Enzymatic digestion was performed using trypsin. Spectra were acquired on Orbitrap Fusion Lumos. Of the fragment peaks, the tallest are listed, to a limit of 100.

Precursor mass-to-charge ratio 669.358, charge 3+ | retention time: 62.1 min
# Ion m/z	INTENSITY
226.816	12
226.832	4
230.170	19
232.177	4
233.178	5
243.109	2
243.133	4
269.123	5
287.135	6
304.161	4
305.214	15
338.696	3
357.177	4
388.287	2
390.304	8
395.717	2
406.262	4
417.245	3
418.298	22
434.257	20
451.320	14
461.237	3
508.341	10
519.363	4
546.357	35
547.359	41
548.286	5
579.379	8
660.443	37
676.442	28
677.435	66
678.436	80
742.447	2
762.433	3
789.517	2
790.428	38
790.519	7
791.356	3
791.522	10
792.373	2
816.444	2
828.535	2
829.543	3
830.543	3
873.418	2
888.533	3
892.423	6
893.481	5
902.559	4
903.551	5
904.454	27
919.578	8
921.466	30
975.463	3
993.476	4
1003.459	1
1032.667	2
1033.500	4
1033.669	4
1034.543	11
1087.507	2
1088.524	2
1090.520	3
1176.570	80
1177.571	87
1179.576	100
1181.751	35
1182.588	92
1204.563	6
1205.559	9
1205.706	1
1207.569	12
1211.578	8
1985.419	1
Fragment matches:
451.320,y1 +K(tmtpro)
579.379,y2 +Q
742.447,y3 +Y
434.257,b1 +(tmtpro)-E
892.423,b5
993.476,b6 +T
975.463,b6-H2O
406.262,a1
305.214,whole tag
Likeliest peptide: (tmtpro)-ELDDDTLASYQK(tmtpro) (prob. 90%)
Mods: a TMTpro tag on the N-terminus and a TMTpro tag on K12
Elemental formula: C75[13C]14H142N16[15N]4O31
Calculated monoisotopic mass: 2005.0501 Da
Intensity explained: 7%
Cleavages seen: 6 of 11
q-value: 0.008
Neutral mass: 2005.052 Da